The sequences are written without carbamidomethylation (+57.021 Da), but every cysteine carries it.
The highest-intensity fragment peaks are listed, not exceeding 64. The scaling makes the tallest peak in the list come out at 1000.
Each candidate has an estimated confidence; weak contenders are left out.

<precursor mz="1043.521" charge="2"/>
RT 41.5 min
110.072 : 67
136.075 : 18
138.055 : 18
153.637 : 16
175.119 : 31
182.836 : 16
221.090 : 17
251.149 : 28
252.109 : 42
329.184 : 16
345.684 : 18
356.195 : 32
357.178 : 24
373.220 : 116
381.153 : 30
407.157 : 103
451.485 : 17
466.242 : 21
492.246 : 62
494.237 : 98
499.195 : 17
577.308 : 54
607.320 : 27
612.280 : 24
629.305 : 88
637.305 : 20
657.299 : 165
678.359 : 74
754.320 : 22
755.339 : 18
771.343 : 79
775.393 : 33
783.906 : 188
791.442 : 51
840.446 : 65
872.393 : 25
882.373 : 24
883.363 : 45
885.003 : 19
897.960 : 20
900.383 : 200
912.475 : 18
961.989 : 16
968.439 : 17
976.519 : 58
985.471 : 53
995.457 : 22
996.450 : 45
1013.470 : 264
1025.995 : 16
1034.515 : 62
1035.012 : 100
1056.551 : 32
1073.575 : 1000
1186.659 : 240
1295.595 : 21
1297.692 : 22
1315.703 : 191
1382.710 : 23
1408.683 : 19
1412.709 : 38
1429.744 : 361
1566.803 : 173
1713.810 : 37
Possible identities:
- YGADIHNELPGQITGFPTR | 0.99
Modified residues: none | Molecular formula: C93H140N26O29 | Explained intensity: 92% | Cleavages seen: 15 of 18 | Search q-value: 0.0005 | Observed mass: 2085.027 Da | Residues whose order the peaks leave open: G11-Q12, G15-F16, P17-T18
Annotated peaks:
110.072 → H immonium
136.075 → Y immonium
175.119 → y1
221.090 → b2
251.149 → int(IH)
252.109 → int(HN)
356.195 → y3-NH3
357.178 → int(NEL)
373.220 → y3
381.153 → int(HNE)
407.157 → b4
494.237 → int(IHNE)
577.308 → y5
629.305 → a6
657.299 → b6
678.359 → y6
754.320 → b7-NH3
771.343 → b7
775.393 → y14-NH3^2
783.906 → y14^2
791.442 → y7
840.446 → y15^2
872.393 → a8
882.373 → b8-H2O
883.363 → b8-NH3
897.960 → y16^2
900.383 → b8
961.989 → y18^2
976.519 → y9
985.471 → a9
995.457 → b9-H2O
996.450 → b9-NH3
1013.470 → b9
1034.515 → prec-H2O^2
1035.012 → prec-NH3^2
1056.551 → y10-NH3
1073.575 → y10
1186.659 → y11
1295.595 → b12
1297.692 → y12-H2O
1315.703 → y12
1408.683 → b13
1412.709 → y13-NH3
1429.744 → y13
1566.803 → y14
1713.810 → b16

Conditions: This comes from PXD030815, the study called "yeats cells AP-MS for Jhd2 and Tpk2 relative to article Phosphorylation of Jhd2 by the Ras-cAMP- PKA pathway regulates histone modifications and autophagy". The biological material was derived from Saccharomyces cerevisiae. Proteins were cut into peptides with trypsin. Spectra were acquired by HCD fragmentation; the instrument was Q Exactive HF.